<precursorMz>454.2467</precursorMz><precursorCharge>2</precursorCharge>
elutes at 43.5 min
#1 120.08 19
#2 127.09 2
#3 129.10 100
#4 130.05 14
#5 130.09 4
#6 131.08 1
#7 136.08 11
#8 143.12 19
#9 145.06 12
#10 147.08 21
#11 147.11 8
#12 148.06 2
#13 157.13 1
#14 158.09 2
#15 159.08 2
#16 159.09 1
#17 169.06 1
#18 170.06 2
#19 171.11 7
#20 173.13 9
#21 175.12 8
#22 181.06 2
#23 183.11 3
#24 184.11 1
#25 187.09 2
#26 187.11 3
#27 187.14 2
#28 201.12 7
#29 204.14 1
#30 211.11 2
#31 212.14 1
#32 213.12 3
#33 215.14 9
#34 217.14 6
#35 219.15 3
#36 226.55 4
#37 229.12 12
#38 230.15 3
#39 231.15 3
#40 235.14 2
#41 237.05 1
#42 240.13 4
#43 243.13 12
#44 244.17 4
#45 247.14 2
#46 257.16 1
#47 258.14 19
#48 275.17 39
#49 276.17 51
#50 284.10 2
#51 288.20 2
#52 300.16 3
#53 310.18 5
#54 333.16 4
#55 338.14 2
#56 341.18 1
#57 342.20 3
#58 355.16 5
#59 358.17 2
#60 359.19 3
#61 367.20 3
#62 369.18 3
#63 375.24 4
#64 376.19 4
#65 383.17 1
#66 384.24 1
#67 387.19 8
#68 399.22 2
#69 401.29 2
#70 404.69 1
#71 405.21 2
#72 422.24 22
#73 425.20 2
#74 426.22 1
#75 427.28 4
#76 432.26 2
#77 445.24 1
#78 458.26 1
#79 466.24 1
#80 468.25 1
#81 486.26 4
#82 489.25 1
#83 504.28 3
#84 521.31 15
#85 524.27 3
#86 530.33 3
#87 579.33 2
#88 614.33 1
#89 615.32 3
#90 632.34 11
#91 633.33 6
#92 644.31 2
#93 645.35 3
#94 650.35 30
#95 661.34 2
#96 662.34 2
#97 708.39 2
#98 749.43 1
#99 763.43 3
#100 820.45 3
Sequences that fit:
1. SGIEVFKQ: 0.99
Mods: none; Chemical formula: C41H66N10O13; Calculated monoisotopic mass: 906.4811 Da; Precursor mass error: -2.5 ppm; Cleavages seen: 7 of 7; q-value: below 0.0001; Protein: Small ribosomal subunit protein uS7 (rpsG, H9UDA1); Position in protein: 56-63; Observed mass: 906.479 Da; Termini: one end was not made by the enzyme; Order not shown by the fragments: none
Peaks accounted for: imm(F) = 120.08 | y1-17 = 130.05 | b2 = 145.06 | y1 = 147.08 | a3 = 230.15 | b3-18 = 240.13 | y2-18 = 257.16 | b3 = 258.14 | y2 = 275.17 | internal-GIE = 300.16 | internal-IEV = 342.20 | internal-EVF-18 = 358.17 | a4 = 359.19 | b4-18 = 369.18 | internal-VFK = 375.24 | internal-EVF = 376.19 | b4 = 387.19 | internal-GIEV = 399.22 | y3-17 = 405.21 | y3 = 422.24 | precursor-18^2 = 445.24 | b5-18 = 468.25 | y4-17 = 504.28 | y4 = 521.31 | b6-18 = 615.32 | y5-18 = 632.34 | y5 = 650.35 | y6 = 763.43 | y7 = 820.45

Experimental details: In terms of species, the sample is from Fervidobacterium pennivorans DSM 9078. Sample conditions: strain: DSM 9078; genome: CP003260. The digesting enzyme was trypsin. The spectra were recorded on Orbitrap Exploris 480.